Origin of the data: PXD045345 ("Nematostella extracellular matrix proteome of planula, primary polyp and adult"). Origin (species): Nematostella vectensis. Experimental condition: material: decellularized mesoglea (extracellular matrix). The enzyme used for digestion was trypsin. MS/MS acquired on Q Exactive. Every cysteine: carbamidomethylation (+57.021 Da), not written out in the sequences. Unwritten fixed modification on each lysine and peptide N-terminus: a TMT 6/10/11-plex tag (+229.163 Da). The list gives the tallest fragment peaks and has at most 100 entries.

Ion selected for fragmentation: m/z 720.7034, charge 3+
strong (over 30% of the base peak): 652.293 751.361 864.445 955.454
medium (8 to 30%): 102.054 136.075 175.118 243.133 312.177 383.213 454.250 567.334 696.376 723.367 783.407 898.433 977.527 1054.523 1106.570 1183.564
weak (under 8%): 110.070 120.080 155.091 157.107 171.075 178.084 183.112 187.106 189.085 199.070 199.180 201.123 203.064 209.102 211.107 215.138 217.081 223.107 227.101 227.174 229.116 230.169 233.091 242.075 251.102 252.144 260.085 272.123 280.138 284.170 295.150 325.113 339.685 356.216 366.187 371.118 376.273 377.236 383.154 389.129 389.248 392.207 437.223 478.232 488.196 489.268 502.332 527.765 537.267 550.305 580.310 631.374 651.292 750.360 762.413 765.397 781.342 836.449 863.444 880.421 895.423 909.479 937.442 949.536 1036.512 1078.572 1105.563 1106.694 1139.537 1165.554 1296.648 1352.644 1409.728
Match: FCDVLLEVGDSEIAAHR [99%]
Modifications: only the fixed ones | Share of listed intensity explained: 90% | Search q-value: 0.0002 | Measured neutral mass: 2159.088 Da
Fragment ions: b5 = 864.45 | b4 = 751.36 | y9 = 955.45 | b3 = 652.29 | y7 = 783.41 | y1 = 175.12 | b7 = 1106.57 | y10 = 1054.52 | b6 = 977.53 | y5 = 567.33 | y4 = 454.25 | y11 = 1183.56 | imm. E = 102.05 | y8 = 898.43 | internal-LE = 243.13 | a4 = 723.37 | y3 = 383.21 | y2 = 312.18 | y6 = 696.38 | imm. H = 110.07 | y12 = 1296.65 | whole tag = 230.17 | internal-LE-CO = 215.14 | internal-LL-CO = 199.18 | internal-EV-CO = 201.12 | a5 = 836.45 | y2-NH3 = 295.15 | y11-H2O = 1165.55 | b1 = 377.24 | imm. F = 120.08 | y9-H2O = 937.44 | b2 = 537.27 | internal-LL = 227.17 | internal-SE = 217.08 | y3-NH3 = 366.19 | internal-AH = 209.10 | a7 = 1078.57 | internal-EV-H2O = 211.11 | internal-GDSE = 389.13 | a6 = 949.54 | internal-VGD = 272.12 | y4-NH3 = 437.22 | y7++ = 392.21 | internal-SE-H2O = 199.07 | internal-GDS = 260.09 | internal-EV = 229.12 | y8-H2O = 880.42 | internal-AAH = 280.14 | y9++ = 478.23 | y10-H2O = 1036.51 | internal-DS = 203.06 | y5++ = 284.17 | internal-LLE = 356.22 | y10++ = 527.77 | internal-GDS-H2O = 242.08 | y7-H2O = 765.40 | y5-NH3 = 550.31 | internal-SE-CO = 189.09 | y1-H2O = 157.11 | y6-H2O++ = 339.69 | y13 = 1409.73